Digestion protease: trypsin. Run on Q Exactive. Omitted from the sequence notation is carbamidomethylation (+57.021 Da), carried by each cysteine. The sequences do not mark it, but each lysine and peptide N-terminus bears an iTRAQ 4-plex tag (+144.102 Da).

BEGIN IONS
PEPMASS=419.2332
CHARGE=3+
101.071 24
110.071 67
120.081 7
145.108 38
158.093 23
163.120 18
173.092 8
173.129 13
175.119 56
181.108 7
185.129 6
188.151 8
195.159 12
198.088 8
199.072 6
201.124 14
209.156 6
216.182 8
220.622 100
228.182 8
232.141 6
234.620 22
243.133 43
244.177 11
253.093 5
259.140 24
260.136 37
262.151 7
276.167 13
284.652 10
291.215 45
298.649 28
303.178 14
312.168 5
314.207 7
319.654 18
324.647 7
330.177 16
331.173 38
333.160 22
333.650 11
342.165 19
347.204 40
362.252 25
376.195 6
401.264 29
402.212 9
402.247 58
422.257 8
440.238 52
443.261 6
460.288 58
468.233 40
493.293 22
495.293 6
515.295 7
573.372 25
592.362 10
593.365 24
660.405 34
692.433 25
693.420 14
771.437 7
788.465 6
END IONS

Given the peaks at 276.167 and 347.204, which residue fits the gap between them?
The gap equals 71.037 and corresponds to alanine (A), which has a residue mass of 71.037.

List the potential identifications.
DAHQSLLATR
Probability: 0.99
Alternative assignments: none

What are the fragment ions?
175.119 y1
276.167 y2
347.204 y3
460.288 y4
573.372 y5
660.405 y6
788.465 y7
260.136 b1
331.173 b2
468.233 b3
234.620 b3 2+
298.649 b4 2+
342.165 b5 2+
158.093 y1-NH3
259.140 y2-NH3
330.177 y3-NH3
443.261 y4-NH3
771.437 y7-NH3
333.160 b5-H2O 2+
333.650 b5-NH3 2+
232.141 a1
303.178 a2
440.238 a3
173.092 internal AT
173.129 internal SL-CO
185.129 internal LA
201.124 internal SL
314.207 internal SLL
101.071 imm Q
110.071 imm H
145.108 intact tag

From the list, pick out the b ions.
b1, b2, b3, b4 and b5.

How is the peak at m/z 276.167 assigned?
m/z: 276.167 | Ion: y2 | Description: the last 2 residues (TR), charge 1+

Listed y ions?
y1, y2, y3, y4, y5, y6 and y7.